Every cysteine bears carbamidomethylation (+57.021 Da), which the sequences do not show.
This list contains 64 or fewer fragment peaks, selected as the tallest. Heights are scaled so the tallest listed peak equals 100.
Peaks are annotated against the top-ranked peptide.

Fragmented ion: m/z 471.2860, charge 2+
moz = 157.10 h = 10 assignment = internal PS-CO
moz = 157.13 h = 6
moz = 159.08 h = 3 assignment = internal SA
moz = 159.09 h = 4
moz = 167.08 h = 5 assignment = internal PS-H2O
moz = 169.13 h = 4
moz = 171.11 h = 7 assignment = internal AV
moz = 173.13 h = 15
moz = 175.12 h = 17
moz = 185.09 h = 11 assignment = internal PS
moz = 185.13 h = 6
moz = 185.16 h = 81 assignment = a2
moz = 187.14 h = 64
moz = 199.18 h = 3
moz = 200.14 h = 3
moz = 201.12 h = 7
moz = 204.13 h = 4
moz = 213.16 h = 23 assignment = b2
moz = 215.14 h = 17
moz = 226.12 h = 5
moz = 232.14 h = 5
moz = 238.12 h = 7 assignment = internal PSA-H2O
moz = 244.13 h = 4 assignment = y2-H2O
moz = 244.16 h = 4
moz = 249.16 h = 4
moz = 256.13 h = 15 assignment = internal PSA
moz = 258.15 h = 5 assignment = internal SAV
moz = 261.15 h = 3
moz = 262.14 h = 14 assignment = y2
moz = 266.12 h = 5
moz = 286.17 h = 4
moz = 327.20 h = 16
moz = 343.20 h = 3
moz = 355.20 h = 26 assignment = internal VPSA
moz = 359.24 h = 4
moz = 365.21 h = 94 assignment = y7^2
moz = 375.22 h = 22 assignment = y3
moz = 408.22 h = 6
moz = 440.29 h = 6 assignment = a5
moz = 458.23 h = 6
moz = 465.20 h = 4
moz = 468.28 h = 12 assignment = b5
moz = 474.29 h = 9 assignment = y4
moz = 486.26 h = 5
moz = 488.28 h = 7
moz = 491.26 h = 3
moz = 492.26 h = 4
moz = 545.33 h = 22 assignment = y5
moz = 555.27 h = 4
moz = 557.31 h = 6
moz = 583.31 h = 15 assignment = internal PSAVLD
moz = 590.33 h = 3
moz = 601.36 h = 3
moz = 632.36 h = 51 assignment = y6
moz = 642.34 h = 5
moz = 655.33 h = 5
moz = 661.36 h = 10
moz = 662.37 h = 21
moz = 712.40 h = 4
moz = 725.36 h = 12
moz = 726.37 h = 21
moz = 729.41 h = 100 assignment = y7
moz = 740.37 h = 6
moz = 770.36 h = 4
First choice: LVPSAVLDK (high, 99%)
Modifications: none; Calculated monoisotopic mass: 940.5593 Da; Precursor error: -2.0 ppm; Explained intensity: 62%; Bonds covered: 6 of 8; Precursor neutral mass: 940.557 Da

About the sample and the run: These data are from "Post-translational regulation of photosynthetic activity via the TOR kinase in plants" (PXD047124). The sample derives from Nicotiana benthamiana. Experimental condition: material: leaf; treatment: biotin labelling; time: 30 min; extract: streptavidin enrichment of biotinylated proteins. The protein sample was treated with trypsin for digestion. The fragmentation method was HCD, and the measurements were made on Q Exactive.